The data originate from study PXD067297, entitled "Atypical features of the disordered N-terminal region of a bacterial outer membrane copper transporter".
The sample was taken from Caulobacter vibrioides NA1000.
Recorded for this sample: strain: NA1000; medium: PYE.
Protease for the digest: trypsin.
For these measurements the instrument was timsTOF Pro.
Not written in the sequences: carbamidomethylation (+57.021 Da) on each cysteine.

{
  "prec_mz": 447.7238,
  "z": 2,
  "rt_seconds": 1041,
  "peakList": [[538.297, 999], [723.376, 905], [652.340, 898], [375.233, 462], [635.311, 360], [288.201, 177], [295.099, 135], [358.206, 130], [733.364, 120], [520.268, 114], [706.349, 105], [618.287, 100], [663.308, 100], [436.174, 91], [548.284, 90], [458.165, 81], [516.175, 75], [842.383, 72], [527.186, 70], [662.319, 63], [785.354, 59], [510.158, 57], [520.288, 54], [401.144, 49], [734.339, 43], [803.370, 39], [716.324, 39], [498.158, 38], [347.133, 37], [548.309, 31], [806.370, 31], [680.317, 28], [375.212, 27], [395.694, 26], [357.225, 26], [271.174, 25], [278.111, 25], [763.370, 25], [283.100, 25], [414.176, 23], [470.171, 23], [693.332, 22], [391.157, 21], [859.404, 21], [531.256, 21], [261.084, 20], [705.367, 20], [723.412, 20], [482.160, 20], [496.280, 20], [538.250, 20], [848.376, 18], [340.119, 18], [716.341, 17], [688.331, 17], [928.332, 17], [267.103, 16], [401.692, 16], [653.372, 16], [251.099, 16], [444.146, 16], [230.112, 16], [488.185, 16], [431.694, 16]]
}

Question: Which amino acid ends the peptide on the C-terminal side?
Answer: That is arginine (R).

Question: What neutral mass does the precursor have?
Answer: 893.433 Da, i.e. (m/z − 1.00728) × 2.

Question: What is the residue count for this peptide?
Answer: The peptide has 8 residues.

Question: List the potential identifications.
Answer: GNANYSIR 0.99

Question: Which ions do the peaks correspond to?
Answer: [(288.201, "y2 +IR"), (375.233, "y3 +S"), (538.297, "y4 +Y"), (652.340, "y5 +N"), (723.376, "y6 +A"), (271.174, "y2-NH3"), (357.225, "y3-H2O"), (358.206, "y3-NH3"), (520.288, "y4-H2O"), (635.311, "y5-NH3"), (705.367, "y6-H2O"), (706.349, "y6-NH3"), (278.111, "internal NY")]